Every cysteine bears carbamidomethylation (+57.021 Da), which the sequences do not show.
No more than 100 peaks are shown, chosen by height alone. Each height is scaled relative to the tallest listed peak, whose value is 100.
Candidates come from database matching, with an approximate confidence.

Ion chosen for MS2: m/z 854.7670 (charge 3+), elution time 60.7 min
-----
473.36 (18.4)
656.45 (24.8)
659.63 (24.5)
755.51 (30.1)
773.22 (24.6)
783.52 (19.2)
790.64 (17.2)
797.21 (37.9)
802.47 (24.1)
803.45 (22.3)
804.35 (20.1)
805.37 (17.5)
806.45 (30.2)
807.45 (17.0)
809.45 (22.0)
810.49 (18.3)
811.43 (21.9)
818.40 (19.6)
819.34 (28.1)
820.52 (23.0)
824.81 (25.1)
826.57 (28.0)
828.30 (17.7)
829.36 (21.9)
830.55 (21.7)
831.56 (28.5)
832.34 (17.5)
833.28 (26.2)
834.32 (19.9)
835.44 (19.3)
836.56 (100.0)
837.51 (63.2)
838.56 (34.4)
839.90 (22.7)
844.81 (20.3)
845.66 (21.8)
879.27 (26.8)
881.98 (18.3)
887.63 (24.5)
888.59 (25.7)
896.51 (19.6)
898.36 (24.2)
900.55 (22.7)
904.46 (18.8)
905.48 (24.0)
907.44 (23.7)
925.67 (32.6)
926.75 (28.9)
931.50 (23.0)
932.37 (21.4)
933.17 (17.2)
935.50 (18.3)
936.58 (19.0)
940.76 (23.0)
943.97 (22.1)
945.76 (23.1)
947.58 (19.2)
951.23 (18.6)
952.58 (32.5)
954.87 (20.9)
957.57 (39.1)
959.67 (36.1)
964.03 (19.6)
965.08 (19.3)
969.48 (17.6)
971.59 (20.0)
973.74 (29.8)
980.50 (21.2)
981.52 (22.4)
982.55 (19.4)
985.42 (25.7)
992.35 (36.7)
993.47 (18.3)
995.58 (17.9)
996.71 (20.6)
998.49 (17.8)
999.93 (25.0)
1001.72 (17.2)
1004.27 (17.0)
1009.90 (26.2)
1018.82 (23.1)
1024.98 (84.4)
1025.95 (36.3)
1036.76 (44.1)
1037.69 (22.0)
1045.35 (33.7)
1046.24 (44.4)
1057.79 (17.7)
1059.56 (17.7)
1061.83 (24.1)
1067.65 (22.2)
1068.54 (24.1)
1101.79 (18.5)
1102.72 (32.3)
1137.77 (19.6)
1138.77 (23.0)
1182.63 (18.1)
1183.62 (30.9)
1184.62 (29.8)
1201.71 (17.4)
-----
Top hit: NLLFEGPQAAEVEATDAFSVLANR
Match confidence: probable, 90%
PTMs: none
Elemental formula: C113H176N30O38
Monoisotopic mass: 2561.2762 Da
Precursor error: +1.2 ppm
Share of listed intensity explained: 13%
Backbone bonds with an ion: 8 of 23
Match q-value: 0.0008
Order not fixed by the main ion series: N1-E5, G6-P7, Q8-A9, A10-T15, D16-A17, S19-V20, L21-A22, N23-R24
Peak annotations:
- 473.36: y4
- 797.21: y15^2
- 806.45: y7
- 807.45: y7+i
- 896.51: y17^2
- 952.58: b18^2
- 973.74: y19^2
- 992.35: y9
- 993.47: y9+i
- 1036.76: b20-18^2
- 1045.35: b20^2
- 1137.77: b22^2

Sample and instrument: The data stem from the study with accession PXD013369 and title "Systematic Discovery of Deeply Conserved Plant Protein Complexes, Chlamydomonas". Source organism: Chlamydomonas reinhardtii. Experimental condition: run type: fraction series; material: whole cells; fraction: 50. Proteolysis: trypsin. Fragmentation: CID. Low-resolution MS/MS; allow 0.5 m/z on fragment masses.